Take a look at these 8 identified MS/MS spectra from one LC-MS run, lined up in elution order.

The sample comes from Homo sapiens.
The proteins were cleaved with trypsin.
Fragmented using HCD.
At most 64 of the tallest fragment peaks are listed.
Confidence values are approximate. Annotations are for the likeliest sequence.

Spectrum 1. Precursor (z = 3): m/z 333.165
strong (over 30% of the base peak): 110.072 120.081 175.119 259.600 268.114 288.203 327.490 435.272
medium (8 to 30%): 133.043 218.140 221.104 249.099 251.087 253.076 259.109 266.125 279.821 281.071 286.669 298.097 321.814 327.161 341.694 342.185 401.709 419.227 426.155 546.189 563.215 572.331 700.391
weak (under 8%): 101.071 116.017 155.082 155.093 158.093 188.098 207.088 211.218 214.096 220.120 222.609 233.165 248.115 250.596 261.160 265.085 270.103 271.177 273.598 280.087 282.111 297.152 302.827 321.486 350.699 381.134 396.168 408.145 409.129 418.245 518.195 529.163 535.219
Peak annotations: 175.12 y1, 288.20 y2, 435.27 y3, 218.14 y3++, 572.33 y4, 286.67 y4++, 700.39 y5, 350.70 y5++, 419.23 y6++, 279.82 y6+++, 298.10 b2, 426.16 b3, 563.22 b4, 282.11 b4++, 158.09 y1-NH3, 271.18 y2-NH3, 418.25 y3-NH3, 342.19 y5-NH3++, 280.09 b2-H2O, 408.15 b3-H2O, 409.13 b3-NH3, 546.19 b4-NH3, 273.60 b4-NH3++, 133.04 a1, 270.10 a2, 535.22 a4, 327.16 parent-H2O+++, 327.49 parent-NH3+++, 233.17 int FL-CO, 261.16 int FL, 266.13 int HQ, 101.07 immonium Q, 110.07 immonium H, 120.08 immonium F
Putative peptide: C[Carbamidomethyl]HQHFLR [firm, 99%]
Modified residues: carbamidomethylation on C1 | Chemical formula: C43H64N16O10S | Theoretical neutral mass: 996.4712 Da | Matched intensity: 69% | Cleavages seen: 6 of 6 | Precursor neutral mass: 996.473 Da

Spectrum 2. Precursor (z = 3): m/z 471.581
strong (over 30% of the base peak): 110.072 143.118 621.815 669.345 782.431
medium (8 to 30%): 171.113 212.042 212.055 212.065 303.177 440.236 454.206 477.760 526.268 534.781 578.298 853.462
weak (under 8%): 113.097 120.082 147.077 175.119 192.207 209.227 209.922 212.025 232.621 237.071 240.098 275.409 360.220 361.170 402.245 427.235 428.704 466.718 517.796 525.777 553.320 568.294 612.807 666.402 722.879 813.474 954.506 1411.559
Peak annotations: 175.12 y1, 303.18 y2, 440.24 y3, 568.29 y4, 669.35 y5, 782.43 y6, 853.46 y7, 427.24 y7++, 954.51 y8, 477.76 y8++, 534.78 y9++, 578.30 y10++, 621.82 y11++, 171.11 b2, 525.78 y9-H2O++, 526.27 y9-NH3++, 612.81 y11-H2O++, 143.12 a2, 110.07 immonium H
Putative peptide: GLSSNTALTQHQR [firm, 99%]
Modified residues: none | Chemical formula: C57H97N21O21 | Theoretical neutral mass: 1411.7168 Da | Matched intensity: 74% | Cleavages seen: 11 of 12 | Precursor neutral mass: 1411.721 Da

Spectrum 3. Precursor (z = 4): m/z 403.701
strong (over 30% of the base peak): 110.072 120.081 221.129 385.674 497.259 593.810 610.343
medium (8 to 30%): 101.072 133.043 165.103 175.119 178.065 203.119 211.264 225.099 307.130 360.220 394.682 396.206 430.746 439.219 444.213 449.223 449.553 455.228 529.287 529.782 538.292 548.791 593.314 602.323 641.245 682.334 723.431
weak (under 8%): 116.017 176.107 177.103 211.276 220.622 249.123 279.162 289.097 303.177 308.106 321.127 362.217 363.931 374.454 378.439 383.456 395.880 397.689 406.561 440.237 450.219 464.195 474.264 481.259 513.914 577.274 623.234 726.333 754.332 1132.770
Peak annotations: 175.12 y1, 303.18 y2, 440.24 y3, 220.62 y3++, 497.26 y4, 610.34 y5, 723.43 y6, 362.22 y6++, 430.75 y7++, 474.26 y8++, 538.29 y9++, 602.32 y10++, 682.33 y11++, 455.23 y11+++, 378.44 y12++++, 249.12 b2, 593.31 y5-NH3, 529.29 y9-H2O++, 529.78 y9-NH3++, 593.81 y10-NH3++, 221.13 a2, 225.10 int SH, 289.10 int C[Carbamidomethyl]Q, 308.11 int FC[Carbamidomethyl], 101.07 immonium Q, 110.07 immonium H, 120.08 immonium F, 133.04 immonium C(cam)
Putative peptide: TFC[Carbamidomethyl]QQSHLIGHQR [firm, 99%]
Modified residues: carbamidomethylation on C3 | Chemical formula: C68H106N24O20S | Theoretical neutral mass: 1610.7736 Da | Matched intensity: 62% | Cleavages seen: 12 of 12 | Precursor neutral mass: 1610.775 Da

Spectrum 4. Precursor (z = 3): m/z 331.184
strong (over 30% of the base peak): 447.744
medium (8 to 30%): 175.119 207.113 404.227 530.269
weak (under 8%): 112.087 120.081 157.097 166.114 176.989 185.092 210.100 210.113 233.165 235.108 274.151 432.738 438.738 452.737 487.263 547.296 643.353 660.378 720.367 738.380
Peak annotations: 175.12 y1, 166.11 y2++, 547.30 y4, 274.15 y4++, 660.38 y5, 404.23 y6++, 447.74 y7++, 185.09 b2, 530.27 y4-NH3, 643.35 y5-NH3, 438.74 y7-H2O++, 157.10 a2, 207.11 int SF-CO, 235.11 int SF, 112.09 immonium R-NH3, 120.08 immonium F
Putative peptide: PSFISERR [firm, 99%]
Modified residues: none | Chemical formula: C43H70N14O13 | Theoretical neutral mass: 990.5247 Da | Matched intensity: 89% | Cleavages seen: 6 of 7 | Precursor neutral mass: 990.530 Da

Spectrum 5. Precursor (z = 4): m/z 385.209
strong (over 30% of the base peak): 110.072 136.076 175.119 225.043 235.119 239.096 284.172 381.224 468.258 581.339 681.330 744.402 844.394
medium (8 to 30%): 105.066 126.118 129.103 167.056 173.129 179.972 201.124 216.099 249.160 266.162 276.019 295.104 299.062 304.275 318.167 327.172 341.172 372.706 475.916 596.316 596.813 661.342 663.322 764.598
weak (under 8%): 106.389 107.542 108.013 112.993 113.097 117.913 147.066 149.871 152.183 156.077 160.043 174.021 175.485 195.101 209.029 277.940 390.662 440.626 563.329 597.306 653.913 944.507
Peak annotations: 284.17 y2, 381.22 y3, 468.26 y4, 581.34 y5, 744.40 y6, 372.71 y6++, 944.51 y8, 201.12 b2, 681.33 b6, 341.17 b6++, 129.10 y1-H2O, 266.16 y2-H2O, 563.33 y5-H2O, 596.32 y10-H2O++, 596.81 y10-NH3++, 663.32 b6-H2O, 173.13 a2, 216.10 int SQ, 235.12 int PH, 110.07 immonium H, 136.08 immonium Y
Putative peptide: ISQQHSIYISPHK [firm, 99%]
Modified residues: none | Chemical formula: C69H108N20O20 | Theoretical neutral mass: 1536.8049 Da | Matched intensity: 55% | Cleavages seen: 8 of 12 | Precursor neutral mass: 1536.807 Da

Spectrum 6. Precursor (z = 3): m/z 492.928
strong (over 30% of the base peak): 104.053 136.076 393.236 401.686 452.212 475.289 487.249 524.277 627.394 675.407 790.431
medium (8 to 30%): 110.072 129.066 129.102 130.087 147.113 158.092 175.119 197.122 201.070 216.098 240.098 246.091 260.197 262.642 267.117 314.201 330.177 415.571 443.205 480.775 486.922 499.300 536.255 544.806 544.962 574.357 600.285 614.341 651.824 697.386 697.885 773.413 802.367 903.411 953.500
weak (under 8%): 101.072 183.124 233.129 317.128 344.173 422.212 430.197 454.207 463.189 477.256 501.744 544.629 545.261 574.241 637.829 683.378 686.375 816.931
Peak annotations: 147.11 y1, 260.20 y2, 475.29 y4, 574.36 y5, 675.41 y6, 790.43 y7, 953.50 y8, 477.26 y8++, 393.24 b3, 197.12 b3++, 524.28 b4, 262.64 b4++, 344.17 b5++, 802.37 b6, 401.69 b6++, 903.41 b7, 452.21 b7++, 501.74 b8++, 545.26 b9++, 129.10 y1-H2O, 130.09 y1-NH3, 773.41 y7-NH3, 651.82 y11-H2O++, 443.21 b7-H2O++, 536.26 b9-H2O++, 600.29 b10-H2O++, 486.92 parent-H2O+++, 487.25 parent-NH3+++, 216.10 int SQ, 101.07 immonium Q, 104.05 immonium M, 110.07 immonium H, 136.08 immonium Y
Putative peptide: RVHMYDTVSQIK [firm, 99%]
Modified residues: none | Chemical formula: C64H105N19O19S | Theoretical neutral mass: 1475.7555 Da | Matched intensity: 71% | Cleavages seen: 9 of 11 | Precursor neutral mass: 1475.762 Da

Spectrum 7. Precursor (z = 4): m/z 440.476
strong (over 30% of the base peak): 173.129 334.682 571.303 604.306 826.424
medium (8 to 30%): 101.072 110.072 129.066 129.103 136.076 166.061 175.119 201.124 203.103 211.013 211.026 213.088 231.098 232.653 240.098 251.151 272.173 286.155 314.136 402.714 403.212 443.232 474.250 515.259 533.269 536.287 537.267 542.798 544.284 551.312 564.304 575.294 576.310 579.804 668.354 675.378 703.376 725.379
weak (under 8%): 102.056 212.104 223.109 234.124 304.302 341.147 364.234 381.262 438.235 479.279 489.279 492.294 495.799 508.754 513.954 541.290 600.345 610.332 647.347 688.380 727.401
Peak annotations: 175.12 y1, 272.17 y2, 403.21 y3, 474.25 y4, 571.30 y5, 286.16 y5++, 668.35 y6, 334.68 y6++, 725.38 y7, 826.42 y8, 533.27 b5, 604.31 b6, 703.38 b7, 402.71 b8++, 515.26 b5-H2O, 508.75 b10-H2O++, 537.27 b11-H2O++, 576.31 a6, 675.38 a7, 173.13 int VT-CO, 201.12 int VT, 203.10 int TT, 213.09 int TE-H2O, 231.10 int TE, 102.06 immonium E
Putative peptide: RTTSSAVTETGPPAMPR [firm, 99%]
Modified residues: none | Chemical formula: C72H123N23O26S | Theoretical neutral mass: 1757.8730 Da | Matched intensity: 64% | Cleavages seen: 12 of 16 | Precursor neutral mass: 1757.875 Da

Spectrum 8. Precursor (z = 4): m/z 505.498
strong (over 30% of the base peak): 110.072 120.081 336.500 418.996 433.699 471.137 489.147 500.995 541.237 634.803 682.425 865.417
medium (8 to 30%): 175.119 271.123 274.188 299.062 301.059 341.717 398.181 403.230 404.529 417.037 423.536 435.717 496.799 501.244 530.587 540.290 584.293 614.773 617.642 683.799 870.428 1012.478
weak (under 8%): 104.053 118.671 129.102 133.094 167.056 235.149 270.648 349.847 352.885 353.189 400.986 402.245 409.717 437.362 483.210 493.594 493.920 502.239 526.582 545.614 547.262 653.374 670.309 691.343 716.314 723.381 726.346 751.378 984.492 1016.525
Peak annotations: 175.12 y1, 274.19 y2, 403.23 y3, 540.29 y4, 270.65 y4++, 653.37 y5, 870.43 y7, 435.72 y7++, 336.50 y8+++, 404.53 y10+++, 634.80 y11++, 423.54 y11+++, 691.34 y12++, 545.61 y14+++, 617.64 y16+++, 541.24 b5, 271.12 b5++, 751.38 b7, 865.42 b9, 1012.48 b10, 683.80 b13++, 723.38 a7, 984.49 a10, 501.00 parent-H2O++++, 501.24 parent-NH3++++, 110.07 immonium H, 120.08 immonium F
Putative peptide: [Gln->pyro-Glu]-QGTDRPLGGFHGC[Carbamidomethyl]IHEVR [firm, 99%]
Modified residues: cyclisation to pyroglutamate on the N-terminus and carbamidomethylation on C13 | Chemical formula: C86H131N29O26S | Theoretical neutral mass: 2017.9541 Da | Matched intensity: 55% | Cleavages seen: 14 of 17 | Precursor neutral mass: 2017.963 Da